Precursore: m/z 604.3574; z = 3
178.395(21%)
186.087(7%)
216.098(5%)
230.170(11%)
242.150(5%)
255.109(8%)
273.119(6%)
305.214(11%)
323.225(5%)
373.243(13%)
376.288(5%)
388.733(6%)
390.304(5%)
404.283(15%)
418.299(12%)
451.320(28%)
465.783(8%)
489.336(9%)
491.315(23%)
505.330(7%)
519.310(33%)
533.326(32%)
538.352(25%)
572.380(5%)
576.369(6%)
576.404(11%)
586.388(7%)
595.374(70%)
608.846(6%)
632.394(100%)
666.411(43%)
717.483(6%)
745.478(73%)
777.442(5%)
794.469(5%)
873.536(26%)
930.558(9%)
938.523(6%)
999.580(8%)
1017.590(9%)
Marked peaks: 451.320 = y1 +K(tmtpro) | 538.352 = y2 +S | 595.374 = y3 +G | 666.411 = y4 +A | 794.469 = y5 +Q | 938.523 = y7 +GS | 404.283 = b1 +(tmtpro)-V | 519.310 = b2 +D | 632.394 = b3 +L | 745.478 = b4 +L | 873.536 = b5 +Q | 930.558 = b6 +G | 1017.590 = b7 +S | 777.442 = y5-NH3 | 388.733 = y5-H2O^2 | 999.580 = b7-H2O | 376.288 = a1 | 491.315 = a2 | 717.483 = a4 | 186.087 = int. QG | 216.098 = int. SQ | 242.150 = int. LQ | 255.109 = int. QGS-H2O | 273.119 = int. QGS | 305.214 = whole tag
ID: (tmtpro)-VDLLQGSQAGSK(tmtpro) (99%)
PTMs: a TMTpro tag on the N-terminus and a TMTpro tag on K12; Protein: Small ribosomal subunit protein uS7m (RSM7, P47150); Protein positions: 76-87; Observed mass: 1810.050 Da

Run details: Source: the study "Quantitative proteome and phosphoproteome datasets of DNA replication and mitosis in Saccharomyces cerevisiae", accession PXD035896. The material is from Saccharomyces cerevisiae. Conditions of this sample: strain: W303; material: cells; genotype: wild type; medium: YEPD (yeast extract, peptone, glucose); method: TMT isobaric labelling. Protein cleavage by trypsin. Fragment ions were generated by HCD.